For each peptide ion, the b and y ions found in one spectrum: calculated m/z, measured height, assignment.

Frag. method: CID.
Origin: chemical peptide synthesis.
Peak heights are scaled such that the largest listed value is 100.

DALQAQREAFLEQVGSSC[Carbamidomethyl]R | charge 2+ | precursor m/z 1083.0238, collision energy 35
335.150:2 [y2]
422.182:4 [y3]
428.214:2 [b4]
492.249:2 [b9++]
499.251:5 [b5]
509.214:8 [y4]
518.248:2 [y9++]
565.783:1 [b10++]
566.235:28 [y5]
622.325:3 [b11++]
627.301:2 [y11++]
627.310:2 [b6]
665.304:22 [y6]
686.846:7 [b12++]
691.822:1 [y12++]
750.876:1 [b13++]
769.873:11 [y13++]
783.411:16 [b7]
793.362:98 [y7]
800.410:4 [b14++]
828.921:2 [b15++]
833.902:9 [y14++]
869.420:22 [y15++]
872.437:1 [b16++]
912.453:37 [b8]
922.405:34 [y8]
983.490:19 [b9]
989.992:24 [y17++]
1035.489:43 [y9]
1130.559:23 [b10]
1182.557:39 [y10]
1243.643:34 [b11]
1253.594:59 [y11]
1372.686:100 [b12]
1382.637:47 [y12]
1500.744:21 [b13]
1538.738:1 [y13]
1599.812:29 [b14]
1656.834:12 [b15]
1666.797:1 [y14]
1743.866:5 [b16]
1830.898:3 [b17]
1865.892:1 [y16]
1990.929:13 [b18]

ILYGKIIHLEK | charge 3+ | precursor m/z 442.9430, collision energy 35
147.113:1 [y1]
195.123:1 [y3++]
227.175:6 [b2]
263.653:1 [y4++]
276.155:1 [y2]
288.181:1 [b5++]
320.195:1 [y5++]
344.723:1 [b6++]
376.737:1 [y6++]
389.239:1 [y3]
390.239:1 [b3]
401.265:1 [b7++]
447.260:1 [b4]
469.295:4 [y8++]
469.795:2 [b8++]
526.298:2 [y4]
526.337:2 [b9++]
550.827:100 [y9++]
575.355:1 [b5]
590.858:1 [b10++]
607.369:13 [y10++]
639.382:1 [y5]
688.439:1 [b6]
752.466:1 [y6]
801.523:1 [b7]
880.561:1 [y7]
937.583:1 [y8]
938.582:1 [b8]
1100.646:1 [y9]

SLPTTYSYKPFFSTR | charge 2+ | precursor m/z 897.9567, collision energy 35
276.167:1 [y2]
298.176:1 [b3]
363.199:4 [y3]
399.224:1 [b4]
441.745:1 [y7++]
500.271:1 [b5]
510.267:3 [y4]
521.266:1 [b9++]
523.277:1 [y8++]
566.793:1 [y9++]
643.327:1 [b11++]
648.325:3 [y10++]
657.336:2 [y5]
663.335:2 [b6]
698.848:16 [y11++]
749.372:4 [y12++]
750.367:2 [b7]
754.388:100 [y6]
760.377:1 [b13++]
854.441:9 [y14++]
882.483:31 [y7]
913.430:2 [b8]
1041.525:3 [b9]
1045.547:25 [y8]
1132.579:48 [y9]
1138.578:1 [b10]
1285.646:1 [b11]
1295.642:26 [y10]
1396.690:7 [y11]
1432.715:2 [b12]
1497.737:4 [y12]
1519.747:1 [b13]
1594.790:7 [y13]
1620.794:1 [b14]

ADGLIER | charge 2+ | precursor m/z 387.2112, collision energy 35
175.119:6 [y1]
187.071:14 [b2]
244.093:4 [b3]
294.179:1 [y5++]
304.162:24 [y2]
351.693:1 [y6++]
357.177:19 [b4]
417.246:100 [y3]
470.261:6 [b5]
530.330:3 [y4]
587.351:34 [y5]
599.304:2 [b6]
702.378:2 [y6]

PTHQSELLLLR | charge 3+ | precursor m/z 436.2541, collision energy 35
175.119:5 [y1]
199.108:10 [b2]
201.147:3 [y3++]
232.616:7 [b4++]
257.689:13 [y4++]
276.132:11 [b5++]
288.203:32 [y2]
314.231:9 [y5++]
336.167:7 [b3]
340.654:41 [b6++]
397.196:70 [b7++]
401.287:100 [y3]
422.269:7 [y7++]
453.738:20 [b8++]
464.225:5 [b4]
486.298:3 [y8++]
510.280:6 [b9++]
514.371:79 [y4]
551.257:4 [b5]
554.827:3 [y9++]
566.822:1 [b10++]
605.351:7 [y10++]
627.455:31 [y5]
680.300:26 [b6]
756.498:6 [y6]
793.384:29 [b7]
843.530:3 [y7]
906.468:6 [b8]
971.588:1 [y8]
1019.552:1 [b9]

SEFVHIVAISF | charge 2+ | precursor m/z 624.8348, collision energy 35
217.082:1 [b2]
253.118:60 [y2]
357.184:1 [b6++]
364.150:1 [b3]
366.202:3 [y3]
437.239:5 [y4]
442.237:3 [b8++]
443.263:1 [y8++]
463.219:1 [b4]
498.779:9 [b9++]
516.797:1 [y9++]
536.308:1 [y5]
542.295:24 [b10++]
581.319:1 [y10++]
600.278:1 [b5]
649.392:1 [y6]
713.362:2 [b6]
786.451:1 [y7]
812.430:11 [b7]
883.467:12 [b8]
885.519:1 [y8]
996.551:100 [b9]
1032.588:1 [y9]
1083.583:6 [b10]

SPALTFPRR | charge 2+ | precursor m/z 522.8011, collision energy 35
175.119:60 [y1]
185.092:27 [b2]
256.129:89 [b3]
288.174:10 [y4++]
331.220:7 [y2]
338.698:12 [y5++]
369.213:34 [b4]
395.240:41 [y6++]
428.273:73 [y3]
430.759:71 [y7++]
470.261:46 [b5]
479.285:81 [y8++]
575.341:52 [y4]
617.329:17 [b6]
676.389:84 [y5]
714.382:5 [b7]
789.473:32 [y6]
860.510:18 [y7]
870.483:100 [b8]
957.563:1 [y8]

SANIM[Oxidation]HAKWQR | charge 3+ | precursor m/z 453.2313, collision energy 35
152.092:1 [y2++]
159.076:6 [b2]
175.119:1 [y1]
245.132:1 [y3++]
273.119:2 [b3]
303.178:1 [y2]
309.180:1 [y4++]
344.698:2 [y5++]
371.171:1 [b7++]
386.203:1 [b4]
413.228:3 [y6++]
486.745:14 [y7++]
489.257:3 [y3]
528.258:1 [b9++]
533.239:1 [b5]
543.287:18 [y8++]
592.287:4 [b10++]
600.309:100 [y9++]
617.352:1 [y4]
635.827:4 [y10++]
670.298:1 [b6]
688.389:1 [y5]
741.335:1 [b7]
825.448:1 [y6]
869.430:1 [b8]
972.483:1 [y7]

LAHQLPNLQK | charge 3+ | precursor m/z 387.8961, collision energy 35
138.089:1 [y2++]
147.113:7 [y1]
161.597:1 [b3++]
185.128:2 [b2]
194.631:1 [y3++]
225.627:3 [b4++]
251.653:1 [y4++]
275.171:5 [y2]
282.169:31 [b5++]
300.179:100 [y5++]
322.187:8 [b3]
330.695:17 [b6++]
356.721:5 [y6++]
388.255:1 [y3]
420.751:3 [y7++]
444.259:8 [b8++]
450.246:22 [b4]
489.280:12 [y8++]
502.298:24 [y4]
508.288:7 [b9++]
524.799:40 [y9++]
563.330:48 [b5]
599.351:81 [y5]
660.383:1 [b6]
712.435:1 [y6]
774.426:3 [b7]
840.494:1 [y7]
887.510:1 [b8]